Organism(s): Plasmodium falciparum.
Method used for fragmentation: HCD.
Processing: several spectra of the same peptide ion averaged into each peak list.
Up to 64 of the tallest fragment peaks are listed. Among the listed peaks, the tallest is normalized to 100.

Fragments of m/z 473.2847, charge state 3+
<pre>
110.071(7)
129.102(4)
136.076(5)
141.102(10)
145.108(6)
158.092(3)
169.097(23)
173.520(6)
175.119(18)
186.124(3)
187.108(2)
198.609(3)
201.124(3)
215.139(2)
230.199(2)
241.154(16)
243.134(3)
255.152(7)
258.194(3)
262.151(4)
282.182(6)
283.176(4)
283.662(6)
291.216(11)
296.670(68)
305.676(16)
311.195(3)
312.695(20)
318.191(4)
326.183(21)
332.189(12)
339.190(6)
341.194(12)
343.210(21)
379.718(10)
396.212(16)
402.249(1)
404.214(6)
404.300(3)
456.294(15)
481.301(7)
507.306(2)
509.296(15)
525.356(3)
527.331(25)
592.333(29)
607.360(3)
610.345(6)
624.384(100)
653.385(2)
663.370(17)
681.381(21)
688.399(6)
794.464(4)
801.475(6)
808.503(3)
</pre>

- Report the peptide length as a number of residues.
  A total of 13 residues.

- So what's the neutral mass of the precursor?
  Neutral mass = 3 × (m/z − 1.00728) = 1416.832 Da.

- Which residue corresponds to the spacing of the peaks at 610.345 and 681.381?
  Gap: 71.036 | Match: alanine (A) | Residue mass: 71.037

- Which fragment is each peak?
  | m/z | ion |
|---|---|
| 624.38 | y6 |
| 296.67 | b5-H2O 2+ |
| 592.33 | b5-H2O |
| 527.33 | y5 |
| 169.10 | PA internal |
| 343.21 | y3 |
| 326.18 | y3-NH3 |
| 681.38 | b6 |
| 312.70 | y6 2+ |
| 175.12 | y1 |
| 663.37 | b6-H2O |
| 305.68 | b5 2+ |
| 396.21 | b3 |
| 509.30 | b4 |
| 456.29 | y4 |
| 341.19 | b6 2+ |
| 332.19 | b6-H2O 2+ |
| 141.10 | PA-CO internal |
| 481.30 | a4 |
| 255.15 | b4 2+ |
| 110.07 | immonium H |
| 610.35 | b5 |
| 282.18 | ALP internal |
| 339.19 | b2 |
| 145.11 | intact tag |
| 794.46 | b7 |
| 607.36 | y6-NH3 |
| 198.61 | b3 2+ |
| 311.20 | a2 |
| 158.09 | y1-NH3 |
| 808.50 | y8 |
| 653.39 | a6 |
| 215.14 | LT internal |

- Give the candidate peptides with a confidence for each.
  [+144.1021]-GHGLTALPALPAR
Assignment confidence: 99%

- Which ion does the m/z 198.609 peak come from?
  What appears at m/z 198.609 is b3 2+, namely the first 3 residues (GHG), charge 2+.